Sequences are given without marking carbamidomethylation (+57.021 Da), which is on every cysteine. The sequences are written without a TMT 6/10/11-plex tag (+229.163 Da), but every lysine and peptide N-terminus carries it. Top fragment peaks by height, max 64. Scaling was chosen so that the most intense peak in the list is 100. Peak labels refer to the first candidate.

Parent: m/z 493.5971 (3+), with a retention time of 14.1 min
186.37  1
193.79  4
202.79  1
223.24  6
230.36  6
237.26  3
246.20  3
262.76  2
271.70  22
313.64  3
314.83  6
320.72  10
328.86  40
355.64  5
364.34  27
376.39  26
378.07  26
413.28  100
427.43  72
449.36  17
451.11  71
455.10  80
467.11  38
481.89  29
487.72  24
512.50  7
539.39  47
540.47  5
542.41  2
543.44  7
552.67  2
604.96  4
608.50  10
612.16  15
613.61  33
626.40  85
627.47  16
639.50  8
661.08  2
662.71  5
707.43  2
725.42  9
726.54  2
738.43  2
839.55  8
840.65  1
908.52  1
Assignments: 193.79 (b1 2+), 237.26 (b2 2+), 271.70 (b3-H3PO4 2+), 313.64 (y3 2+), 320.72 (b3 2+), 328.86 (b4-H3PO4 2+), 376.39 (y1), 378.07 (b4 2+ or b5-H3PO4 2+), 427.43 (b5 2+), 487.72 (precursor-H2O 3+), 539.39 (y2), 540.47 (y2 M+1), 542.41 (b3-H3PO4), 543.44 (b7-H2O 2+), 608.50 (y3-H2O), 626.40 (y3), 627.47 (y3 M+1), 725.42 (y4), 726.54 (y4 M+1), 839.55 (y5), 840.65 (y5 M+1), 908.52 (y6-H3PO4)
Potential peptides: {"RSS[Phospho]NVSYK": "more likely than not", "RS[Phospho]SNVSYK": "less likely"}
Species: Homo sapiens

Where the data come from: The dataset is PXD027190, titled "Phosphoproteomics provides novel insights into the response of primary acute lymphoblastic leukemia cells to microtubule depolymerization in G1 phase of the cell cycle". Taxonomy: Homo sapiens. Proteins were digested with trypsin. Recorded on Orbitrap Fusion Lumos. Expect fragment mass errors of up to 0.5 m/z.